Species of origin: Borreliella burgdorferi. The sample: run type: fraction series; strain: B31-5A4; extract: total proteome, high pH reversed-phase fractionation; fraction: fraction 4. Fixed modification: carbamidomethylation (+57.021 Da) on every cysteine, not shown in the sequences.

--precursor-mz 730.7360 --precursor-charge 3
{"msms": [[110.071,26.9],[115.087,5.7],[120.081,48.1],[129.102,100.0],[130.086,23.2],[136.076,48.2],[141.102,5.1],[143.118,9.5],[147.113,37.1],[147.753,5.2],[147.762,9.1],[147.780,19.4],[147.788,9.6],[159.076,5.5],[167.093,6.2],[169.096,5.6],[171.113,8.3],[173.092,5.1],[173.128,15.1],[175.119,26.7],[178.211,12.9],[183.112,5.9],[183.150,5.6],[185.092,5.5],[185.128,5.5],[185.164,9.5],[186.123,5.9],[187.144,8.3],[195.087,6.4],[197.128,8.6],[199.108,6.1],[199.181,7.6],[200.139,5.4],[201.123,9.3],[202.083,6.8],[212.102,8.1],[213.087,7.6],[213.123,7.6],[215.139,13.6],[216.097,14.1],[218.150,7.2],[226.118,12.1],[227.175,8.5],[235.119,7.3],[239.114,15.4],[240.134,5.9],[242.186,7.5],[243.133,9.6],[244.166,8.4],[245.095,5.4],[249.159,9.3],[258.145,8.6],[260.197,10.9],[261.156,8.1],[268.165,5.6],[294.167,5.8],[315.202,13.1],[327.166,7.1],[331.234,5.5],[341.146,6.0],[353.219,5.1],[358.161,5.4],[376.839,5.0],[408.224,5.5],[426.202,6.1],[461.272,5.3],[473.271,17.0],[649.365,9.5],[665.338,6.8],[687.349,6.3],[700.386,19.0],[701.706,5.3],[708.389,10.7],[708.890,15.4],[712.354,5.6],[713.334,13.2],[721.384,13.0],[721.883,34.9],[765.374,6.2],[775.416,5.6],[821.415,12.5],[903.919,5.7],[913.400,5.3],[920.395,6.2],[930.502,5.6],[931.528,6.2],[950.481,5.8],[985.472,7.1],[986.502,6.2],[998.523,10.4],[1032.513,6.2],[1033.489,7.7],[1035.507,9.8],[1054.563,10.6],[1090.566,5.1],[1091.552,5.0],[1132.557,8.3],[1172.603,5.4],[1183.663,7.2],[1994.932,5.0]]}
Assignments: no assignments
Proposed sequence: no reliable match
Neutral mass: 2189.186 Da